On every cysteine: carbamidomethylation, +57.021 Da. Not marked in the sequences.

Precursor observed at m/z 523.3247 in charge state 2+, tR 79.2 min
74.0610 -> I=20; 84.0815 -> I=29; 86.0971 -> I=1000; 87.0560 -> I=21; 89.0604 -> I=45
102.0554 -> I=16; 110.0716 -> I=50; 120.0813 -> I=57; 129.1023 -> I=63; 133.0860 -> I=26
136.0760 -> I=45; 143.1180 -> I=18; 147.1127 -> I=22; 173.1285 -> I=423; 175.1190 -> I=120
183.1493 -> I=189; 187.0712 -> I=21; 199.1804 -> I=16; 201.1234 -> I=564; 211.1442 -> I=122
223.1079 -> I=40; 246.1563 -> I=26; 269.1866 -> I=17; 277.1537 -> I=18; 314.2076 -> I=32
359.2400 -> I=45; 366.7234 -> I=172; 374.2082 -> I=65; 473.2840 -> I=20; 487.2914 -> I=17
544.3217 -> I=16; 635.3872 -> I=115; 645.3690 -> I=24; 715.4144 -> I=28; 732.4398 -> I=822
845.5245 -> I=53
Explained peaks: y1+ +R = 175.1190, y2+ +A = 246.1563, y3+ +L = 359.2400, y5+ +LY = 635.3872, y6+ +P = 732.4398, y6++ = 366.7234, y7+ +I = 845.5245, b2+ +SL = 201.1234, b3+ +I = 314.2076, y6-NH3+ = 715.4144, a2+ = 173.1285, int IP-CO = 183.1493, int IP = 211.1442, int LY = 277.1537, int PLY = 374.2082, int IPLY = 487.2914, Imm-L/I = 86.0971, Imm-Y = 136.0760
Candidates:
1. SLIPLYLAR - secure
Error: +1.6 ppm
Matched intensity: 88%
Cleavages seen: 6 of 8
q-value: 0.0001
Protein match: Uncharacterized protein (MXAN_5798, Q1D088)
Position in protein: 303-311
Taxon: Myxococcus xanthus

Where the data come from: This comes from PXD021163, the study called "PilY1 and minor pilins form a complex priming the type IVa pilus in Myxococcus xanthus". organism=Myxococcus xanthus DK 1622. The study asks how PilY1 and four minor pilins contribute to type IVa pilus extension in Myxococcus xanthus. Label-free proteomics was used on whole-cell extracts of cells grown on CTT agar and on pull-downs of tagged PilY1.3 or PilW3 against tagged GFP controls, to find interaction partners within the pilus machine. Cleavage enzyme: trypsin. Measurements were performed with Q Exactive as the instrument.